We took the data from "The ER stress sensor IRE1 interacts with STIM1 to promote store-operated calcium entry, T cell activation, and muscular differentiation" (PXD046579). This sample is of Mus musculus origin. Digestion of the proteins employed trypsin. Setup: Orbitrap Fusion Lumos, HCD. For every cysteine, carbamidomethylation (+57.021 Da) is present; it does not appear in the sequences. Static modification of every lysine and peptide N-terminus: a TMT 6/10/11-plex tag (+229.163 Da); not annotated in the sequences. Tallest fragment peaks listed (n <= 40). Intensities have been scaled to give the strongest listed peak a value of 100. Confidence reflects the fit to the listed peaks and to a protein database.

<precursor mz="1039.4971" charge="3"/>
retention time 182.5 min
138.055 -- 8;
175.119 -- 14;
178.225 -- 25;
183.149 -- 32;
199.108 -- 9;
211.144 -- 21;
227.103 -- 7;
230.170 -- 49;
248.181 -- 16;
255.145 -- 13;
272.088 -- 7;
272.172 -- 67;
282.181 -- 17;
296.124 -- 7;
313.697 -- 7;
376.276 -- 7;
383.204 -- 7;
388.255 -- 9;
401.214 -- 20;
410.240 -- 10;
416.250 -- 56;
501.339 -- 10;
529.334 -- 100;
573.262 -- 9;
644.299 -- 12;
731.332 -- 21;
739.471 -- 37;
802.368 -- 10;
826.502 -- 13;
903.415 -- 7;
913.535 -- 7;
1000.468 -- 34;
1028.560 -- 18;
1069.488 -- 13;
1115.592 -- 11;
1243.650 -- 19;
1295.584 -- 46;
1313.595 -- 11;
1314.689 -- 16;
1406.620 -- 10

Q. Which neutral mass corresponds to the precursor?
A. Applying (m/z − 1.00728) × 3 yields 3115.469 Da.

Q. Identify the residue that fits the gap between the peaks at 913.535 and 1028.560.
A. The gap is 115.025, which matches aspartate (D), residue mass 115.027.

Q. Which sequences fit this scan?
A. WIPLSSDSQAPLAQPES[Phospho]PTASAGDEPR
Estimated confidence: 0.99

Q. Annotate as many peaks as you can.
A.
175.119	y1
183.149	int IP-CO
199.108	int PT
211.144	int IP
227.103	int PE
230.170	whole tag
255.145	y2-NH3
272.172	y2
282.181	int APL
383.204	y3-H2O
388.255	a1
401.214	y3
410.240	int QAPL
416.250	b1
501.339	a2
529.334	b2
573.262	y5
644.299	y6
731.332	y7
739.471	b4
802.368	y8
826.502	b5
903.415	y9
913.535	b6
1000.468	y10
1028.560	b7
1069.488	y11-H3PO4
1115.592	b8
1243.650	b9
1295.584	y13-H3PO4
1314.689	b10

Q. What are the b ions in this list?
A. b1, b2, b4, b5, b6, b7, b8, b9 and b10.